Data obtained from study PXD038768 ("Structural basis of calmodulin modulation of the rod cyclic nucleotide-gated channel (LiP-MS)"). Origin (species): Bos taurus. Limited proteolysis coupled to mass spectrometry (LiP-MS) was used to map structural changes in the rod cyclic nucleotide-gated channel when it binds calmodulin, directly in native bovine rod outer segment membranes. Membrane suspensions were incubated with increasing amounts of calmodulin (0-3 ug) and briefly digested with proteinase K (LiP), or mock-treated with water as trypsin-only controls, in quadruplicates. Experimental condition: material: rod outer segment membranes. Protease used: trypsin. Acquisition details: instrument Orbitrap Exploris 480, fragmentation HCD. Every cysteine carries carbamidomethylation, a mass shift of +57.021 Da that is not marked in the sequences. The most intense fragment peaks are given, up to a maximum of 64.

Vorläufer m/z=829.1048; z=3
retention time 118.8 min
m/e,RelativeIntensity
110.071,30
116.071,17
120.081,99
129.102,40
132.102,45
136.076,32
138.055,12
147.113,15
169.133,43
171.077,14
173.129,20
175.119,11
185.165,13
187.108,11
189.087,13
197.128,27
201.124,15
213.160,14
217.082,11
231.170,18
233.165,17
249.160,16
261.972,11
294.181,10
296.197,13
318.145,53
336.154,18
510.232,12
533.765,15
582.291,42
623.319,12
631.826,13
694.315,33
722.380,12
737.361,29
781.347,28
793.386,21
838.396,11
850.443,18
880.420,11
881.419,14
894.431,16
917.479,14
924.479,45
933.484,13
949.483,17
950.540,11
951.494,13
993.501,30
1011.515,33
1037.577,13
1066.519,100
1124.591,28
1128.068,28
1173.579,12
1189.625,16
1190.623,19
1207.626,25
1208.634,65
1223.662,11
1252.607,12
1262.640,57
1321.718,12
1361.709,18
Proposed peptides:
- KFEQGFITDPVVLSPSHTVGDVL (99%)
Mods: none | Elemental formula: C114H177N27O35 | Calculated monoisotopic mass: 2484.2900 Da | Matched intensity: 56% | Cleavages seen: 11 of 22 | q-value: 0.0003 | Taxon: Bos taurus | Precursor neutral mass: 2484.293 Da | Termini: one end was not made by the enzyme | Order not shown by the fragments: K1-F6, P15-D21
Marked peaks: 1066.519 -> b9, 120.081 -> immonium F, 1262.640 -> b11, 132.102 -> y1, 924.479 -> y9, 169.133 -> internal PV-CO, 582.291 -> b10 2+, 1011.515 -> y10, 993.501 -> y10-H2O, 110.071 -> immonium H, 737.361 -> b6, 1128.068 -> b21 2+, 1124.591 -> y11, 197.128 -> internal PV, 173.129 -> internal LS-CO, 1361.709 -> b12, 231.170 -> y2, 850.443 -> b7, 533.765 -> b9 2+, 201.124 -> internal LS, 213.160 -> y2-H2O, 189.087 -> internal TD-CO, 951.494 -> b8, 296.197 -> internal PVV, 933.484 -> b8-H2O, 631.826 -> b11 2+, 722.380 -> y7-H2O, 1223.662 -> y12, 217.082 -> internal TD